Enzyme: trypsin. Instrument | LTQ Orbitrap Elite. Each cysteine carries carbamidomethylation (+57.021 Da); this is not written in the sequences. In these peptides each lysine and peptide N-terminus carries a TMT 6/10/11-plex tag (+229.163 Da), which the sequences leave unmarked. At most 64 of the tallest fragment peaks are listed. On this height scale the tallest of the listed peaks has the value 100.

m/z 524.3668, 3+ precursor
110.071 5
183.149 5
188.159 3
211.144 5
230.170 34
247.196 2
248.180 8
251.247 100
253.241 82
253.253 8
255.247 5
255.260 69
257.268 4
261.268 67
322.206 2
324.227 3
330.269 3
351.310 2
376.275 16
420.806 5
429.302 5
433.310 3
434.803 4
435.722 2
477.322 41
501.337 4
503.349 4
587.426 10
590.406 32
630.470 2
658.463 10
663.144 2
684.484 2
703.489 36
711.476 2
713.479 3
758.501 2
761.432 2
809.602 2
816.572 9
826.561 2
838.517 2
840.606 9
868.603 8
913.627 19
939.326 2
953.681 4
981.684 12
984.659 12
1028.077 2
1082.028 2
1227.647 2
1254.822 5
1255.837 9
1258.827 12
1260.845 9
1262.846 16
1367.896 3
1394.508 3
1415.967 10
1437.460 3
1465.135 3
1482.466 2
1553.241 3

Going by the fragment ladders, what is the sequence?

Precursor m/z = 524.3668, charge = 3+, neutral mass = 1570.079 Da.

y ions in order from the C-terminus, measured from water plus a proton (19.018):
y1 376.275: +357.257 = K(+229.16)
y2 477.322: +101.047 = T
y3 590.406: +113.084 = L/I
y4 703.489: +113.083 = L/I
y5 816.572: +113.083 = L/I
y6 913.627: +97.055 = P
y7 984.659: +71.032 = A
Going from the last y ion to the whole peptide (MH+): 586.43 = K(+229.16) with the terminal +229.16

b-ion series, N-terminus onward, starting at 1.007 (a proton):
b1 587.426: +586.419 = K(+229.16) with the terminal +229.16
b2 658.463: +71.037 = A
b4 868.603: +210.140 = perhaps L/I + P (order unknown)
b5 981.684: +113.081 = L/I
The whole peptide (MH+ - H2O) lies 571.39 above the last b ion, matching unidentified residues

KAPILITK, calculated mass 1570.079 Da, is the peptide that was matched. The masses do not tell L from I, so that choice is not read from the ladders.

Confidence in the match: 0.99
Explained peaks: {"230.170": "whole tag", "324.227": "int PIL", "376.275": "y1", "434.803": "b4^2", "477.322": "y2", "587.426": "b1", "590.406": "y3", "630.470": "a2", "658.463": "b2", "703.489": "y4", "816.572": "y5", "840.606": "a4", "868.603": "b4", "913.627": "y6", "981.684": "b5", "984.659": "y7"}